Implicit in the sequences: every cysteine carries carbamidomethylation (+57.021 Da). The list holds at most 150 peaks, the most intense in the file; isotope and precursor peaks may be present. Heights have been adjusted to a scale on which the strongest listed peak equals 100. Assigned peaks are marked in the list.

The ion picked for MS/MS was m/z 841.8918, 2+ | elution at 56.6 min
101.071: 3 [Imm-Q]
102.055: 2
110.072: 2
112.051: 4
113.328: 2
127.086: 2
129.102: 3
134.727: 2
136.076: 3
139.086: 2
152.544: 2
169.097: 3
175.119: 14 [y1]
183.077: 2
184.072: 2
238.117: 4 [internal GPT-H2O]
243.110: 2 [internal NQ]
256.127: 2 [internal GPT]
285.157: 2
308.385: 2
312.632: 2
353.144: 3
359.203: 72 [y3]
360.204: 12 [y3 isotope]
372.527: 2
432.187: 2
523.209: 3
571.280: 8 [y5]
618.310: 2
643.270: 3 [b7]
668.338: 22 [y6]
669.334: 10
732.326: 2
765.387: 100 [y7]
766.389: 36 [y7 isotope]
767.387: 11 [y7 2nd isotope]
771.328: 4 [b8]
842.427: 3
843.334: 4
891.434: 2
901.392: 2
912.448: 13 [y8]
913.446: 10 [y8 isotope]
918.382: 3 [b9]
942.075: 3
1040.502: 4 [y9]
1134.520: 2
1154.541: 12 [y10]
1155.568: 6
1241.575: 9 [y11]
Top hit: ADGPTSNQFPPPDPSR
Confidence in the match: very strong, 99%
Next best: none
Elemental formula: C72H107N21O26
Share of listed intensity explained: 81%
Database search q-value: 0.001
Precursor neutral mass: 1681.769 Da

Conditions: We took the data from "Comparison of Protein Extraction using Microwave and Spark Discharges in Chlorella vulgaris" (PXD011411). Source species: Chlorella vulgaris. Recorded for this sample: material: whole cells; treatment: spark discharge; extract: pellet; time: directly processed. The enzyme used for digestion was trypsin. Mass spectrometer: Q Exactive. Fragmentation method: HCD.